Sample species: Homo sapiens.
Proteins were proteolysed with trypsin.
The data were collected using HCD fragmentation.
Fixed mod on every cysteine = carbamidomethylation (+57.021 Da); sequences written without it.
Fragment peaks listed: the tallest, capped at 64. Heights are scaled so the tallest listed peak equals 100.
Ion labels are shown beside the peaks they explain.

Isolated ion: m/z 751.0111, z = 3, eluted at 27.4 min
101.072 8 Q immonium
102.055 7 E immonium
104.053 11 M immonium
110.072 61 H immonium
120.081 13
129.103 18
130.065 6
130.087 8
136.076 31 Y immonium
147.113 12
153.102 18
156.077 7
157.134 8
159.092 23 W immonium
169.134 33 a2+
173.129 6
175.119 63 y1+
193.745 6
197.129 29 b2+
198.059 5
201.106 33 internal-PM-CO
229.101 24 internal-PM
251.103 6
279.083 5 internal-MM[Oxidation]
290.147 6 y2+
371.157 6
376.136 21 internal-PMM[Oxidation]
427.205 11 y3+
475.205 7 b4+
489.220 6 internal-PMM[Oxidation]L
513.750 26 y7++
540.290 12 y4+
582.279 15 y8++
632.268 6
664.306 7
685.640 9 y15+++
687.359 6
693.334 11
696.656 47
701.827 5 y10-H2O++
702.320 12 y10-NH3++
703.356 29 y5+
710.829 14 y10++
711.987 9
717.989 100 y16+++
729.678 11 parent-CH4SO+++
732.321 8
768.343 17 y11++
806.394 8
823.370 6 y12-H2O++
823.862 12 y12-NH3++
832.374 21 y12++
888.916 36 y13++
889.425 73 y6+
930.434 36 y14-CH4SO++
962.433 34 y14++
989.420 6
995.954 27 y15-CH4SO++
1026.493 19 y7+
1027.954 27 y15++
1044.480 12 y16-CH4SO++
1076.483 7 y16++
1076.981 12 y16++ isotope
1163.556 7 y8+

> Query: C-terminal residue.
R, arginine.

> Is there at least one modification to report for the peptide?
Yes, it carries oxidation on M4.

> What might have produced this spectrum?
VPMM[Oxidation]LQDQEHHWYLHDR 0.95